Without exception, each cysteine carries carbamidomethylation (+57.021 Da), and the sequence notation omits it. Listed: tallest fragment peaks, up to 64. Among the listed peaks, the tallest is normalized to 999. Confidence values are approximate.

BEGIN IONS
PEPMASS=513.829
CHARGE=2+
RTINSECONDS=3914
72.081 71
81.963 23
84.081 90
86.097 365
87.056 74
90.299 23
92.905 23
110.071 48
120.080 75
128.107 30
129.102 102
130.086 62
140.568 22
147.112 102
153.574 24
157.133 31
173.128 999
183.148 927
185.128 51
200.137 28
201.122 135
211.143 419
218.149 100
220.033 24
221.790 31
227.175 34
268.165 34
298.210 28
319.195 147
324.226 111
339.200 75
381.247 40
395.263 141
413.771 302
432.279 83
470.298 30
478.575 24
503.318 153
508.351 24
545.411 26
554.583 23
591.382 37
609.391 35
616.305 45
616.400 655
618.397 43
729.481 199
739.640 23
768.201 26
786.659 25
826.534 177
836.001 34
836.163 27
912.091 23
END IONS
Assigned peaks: 147.112 (y_1 +K), 218.149 (y_2 +A), 319.195 (y_3 +T), 432.279 (y_4 +L), 503.318 (y_5 +A), 616.400 (y_6 +L), 729.481 (y_7 +I), 826.534 (y_8 +P), 413.771 (y_8++), 201.122 (b_2 +SL), 129.102 (y_1-H2O), 130.086 (y_1-NH3), 200.137 (y_2-H2O), 173.128 (a_2), 157.133 (internal-LA-CO), 183.148 (internal-LP-CO), 185.128 (internal-LA), 211.143 (internal-LP), 227.175 (internal-IL), 298.210 (internal-ILA), 324.226 (internal-LPI), 395.263 (internal-PILA), 609.391 (internal-PILALT), 84.081 (immonium K-NH3), 86.097 (immonium L/I)
Ranked matches:
* SLPILALTAK - very high
PTMs: none | Explained intensity: 84% | Protein match: histidine kinase (NITMOv2_2703, A0A0K2GE31) | Protein positions: 2053-2062

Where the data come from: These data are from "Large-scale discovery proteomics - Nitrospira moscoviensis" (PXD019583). The specimen is from Nitrospira moscoviensis. Digestion enzyme: trypsin. Instrument: Q Exactive.